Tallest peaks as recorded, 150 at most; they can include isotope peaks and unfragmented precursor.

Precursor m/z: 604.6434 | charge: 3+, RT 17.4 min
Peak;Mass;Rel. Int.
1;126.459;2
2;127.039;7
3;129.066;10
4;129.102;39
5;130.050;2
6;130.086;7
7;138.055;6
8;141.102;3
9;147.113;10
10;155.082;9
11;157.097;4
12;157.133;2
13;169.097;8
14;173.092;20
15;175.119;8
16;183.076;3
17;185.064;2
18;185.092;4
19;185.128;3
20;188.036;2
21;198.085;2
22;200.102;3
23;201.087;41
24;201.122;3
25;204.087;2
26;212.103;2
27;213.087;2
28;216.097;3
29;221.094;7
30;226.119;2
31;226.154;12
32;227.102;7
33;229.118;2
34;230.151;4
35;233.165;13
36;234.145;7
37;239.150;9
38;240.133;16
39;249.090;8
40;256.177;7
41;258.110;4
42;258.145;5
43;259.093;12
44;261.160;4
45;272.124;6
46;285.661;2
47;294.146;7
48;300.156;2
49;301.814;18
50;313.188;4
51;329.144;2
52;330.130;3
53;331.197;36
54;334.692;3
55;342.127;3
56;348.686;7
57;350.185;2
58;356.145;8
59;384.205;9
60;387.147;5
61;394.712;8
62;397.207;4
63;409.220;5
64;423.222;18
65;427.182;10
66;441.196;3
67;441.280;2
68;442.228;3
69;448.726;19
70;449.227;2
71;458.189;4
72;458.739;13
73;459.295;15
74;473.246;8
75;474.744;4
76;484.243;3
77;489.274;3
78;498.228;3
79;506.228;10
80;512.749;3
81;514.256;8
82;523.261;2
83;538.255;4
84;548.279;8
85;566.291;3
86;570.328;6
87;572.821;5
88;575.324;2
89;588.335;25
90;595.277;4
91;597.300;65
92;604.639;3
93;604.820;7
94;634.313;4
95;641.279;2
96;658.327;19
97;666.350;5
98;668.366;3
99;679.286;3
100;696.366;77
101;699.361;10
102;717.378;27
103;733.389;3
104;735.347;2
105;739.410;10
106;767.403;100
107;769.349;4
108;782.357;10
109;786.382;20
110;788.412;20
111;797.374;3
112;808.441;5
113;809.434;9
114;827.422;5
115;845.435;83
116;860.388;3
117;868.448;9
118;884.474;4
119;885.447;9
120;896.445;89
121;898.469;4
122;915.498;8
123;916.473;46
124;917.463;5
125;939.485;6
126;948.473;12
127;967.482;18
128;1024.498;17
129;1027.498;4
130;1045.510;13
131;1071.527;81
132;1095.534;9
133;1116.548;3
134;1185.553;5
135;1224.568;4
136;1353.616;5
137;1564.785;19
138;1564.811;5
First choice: VRPEDVAEAGAEEKPSK, 0.99
Modifications: none; Error: +1.2 ppm; Share of listed intensity explained: 70%; Organism: Sordaria macrospora; Residues whose order the peaks leave open: V1-R2, P3-D5
Identified fragments: 129.066 internal AG | 129.102 y1-H2O | 130.086 y1-NH3 | 147.113 y1 | 157.097 y3-H2O(2+) | 173.092 internal AE-CO | 183.076 internal AE-H2O | 185.092 internal PS | 200.102 internal AGA | 201.087 internal AE | 226.154 internal KP | 227.102 internal PE | 230.151 y4(2+) | 234.145 y2 | 239.150 b2-NH3 | 240.133 internal EK-H2O | 256.177 b2 | 258.110 internal EAG | 258.145 internal EK | 259.093 internal EE | 272.124 internal AEA | 285.661 y5-H2O(2+) | 300.156 internal VAE | 313.188 y3-H2O | 329.144 internal AEAG | 330.130 internal AEE | 331.197 y3 | 342.127 internal PED | 348.686 b6(2+) | 350.185 y6-H2O(2+) | 384.205 b7(2+) | 387.147 internal GAEE | 394.712 y7(2+) | 423.222 y8(2+) | 441.196 internal PEDV | 441.280 y4-H2O | 442.228 internal EKPS | 448.726 b8(2+) | 449.227 b8(2+) iso1 | 458.739 y9(2+) | 459.295 y4 | 484.243 b9(2+) | 498.228 internal RPED | 512.749 b10(2+) | 514.256 y10-H2O(2+) | 523.261 y10(2+) | 548.279 b11(2+) | 570.328 y5-H2O | 588.335 y5 | 597.300 b5 | 604.639 precursor(3+) | 641.279 internal PEDVAE | 696.366 b6 | 699.361 y6-H2O | 717.378 y6 | 739.410 a7 | 767.403 b7 | 788.412 y7 | 827.422 y8-H2O | 845.435 y8 | 868.448 a8 | 896.445 b8 | 898.469 y9-H2O | 916.473 y9 | 939.485 a9 | 967.482 b9 | 1024.498 b10 | 1027.498 y10-H2O | 1045.510 y10 | 1095.534 b11 | 1116.548 y11 | 1224.568 b12 | 1353.616 b13
Looks chimeric with: M[Oxidation]TPSGHNWVQGQGSGPR (3+, m/z 604.61): 175.119 y1 | 249.090 b2 | 473.246 y5 | 658.327 y7 | 786.382 y8 | 885.447 y9 | 1071.527 y10

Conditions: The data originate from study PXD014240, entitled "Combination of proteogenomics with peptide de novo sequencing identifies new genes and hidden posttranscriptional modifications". The analysed material came from Sordaria macrospora. Sample details: strain: R19027 (wild type); genotype: wild type; genome: PRJNA391581; material: mycelium; time: 7 days; medium: BMM liquid medium; method: trypsin digestion, pH 8. Enzyme used for proteolysis: trypsin.